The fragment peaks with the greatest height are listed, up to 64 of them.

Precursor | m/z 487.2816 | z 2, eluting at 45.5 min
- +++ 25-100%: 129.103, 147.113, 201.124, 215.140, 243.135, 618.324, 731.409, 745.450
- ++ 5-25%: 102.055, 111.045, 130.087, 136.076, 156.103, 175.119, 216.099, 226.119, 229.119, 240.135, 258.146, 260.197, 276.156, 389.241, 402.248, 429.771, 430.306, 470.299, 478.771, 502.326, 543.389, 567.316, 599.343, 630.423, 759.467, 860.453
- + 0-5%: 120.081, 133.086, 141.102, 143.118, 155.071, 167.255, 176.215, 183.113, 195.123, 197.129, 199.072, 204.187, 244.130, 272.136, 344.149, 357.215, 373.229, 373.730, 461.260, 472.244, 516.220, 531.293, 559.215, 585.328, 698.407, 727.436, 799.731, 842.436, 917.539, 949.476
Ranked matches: {"DIDKLLEK": "high"}
PTMs: none
Monoisotopic mass: 972.5492 Da
Matched intensity: 62%
Bonds covered: 7 of 7
Protein match: E1-E2 ATPase, putative (PBANKA_1361600, A0A509AQP0)
Location: 913-920
Neutral mass: 972.549 Da
Residues the ladder does not order: none
Annotation:
m/z 102.055: E immonium
m/z 129.103: y1-H2O
m/z 130.087: y1-NH3
m/z 147.113: y1
m/z 201.124: a2
m/z 215.140: internal-LE-CO
m/z 229.119: b2
m/z 243.135: internal-LE
m/z 244.130: internal-DK
m/z 258.146: y2-H2O
m/z 276.156: y2
m/z 344.149: b3
m/z 357.215: internal-IDK
m/z 373.229: y6++
m/z 389.241: y3
m/z 429.771: y7++
m/z 470.299: internal-IDKL
m/z 472.244: b4
m/z 478.771: precursor-NH3++
m/z 502.326: y4
m/z 567.316: b5-H2O
m/z 585.328: b5
m/z 630.423: y5
m/z 698.407: b6
m/z 727.436: y6-H2O
m/z 745.450: y6

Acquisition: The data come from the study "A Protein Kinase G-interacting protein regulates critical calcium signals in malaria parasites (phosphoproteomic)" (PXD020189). Organism(s): Plasmodium berghei ANKA. Experimental condition: strain: ANKA. Peptides were generated by digestion with trypsin. What were the spectra measured on? Orbitrap Fusion Lumos.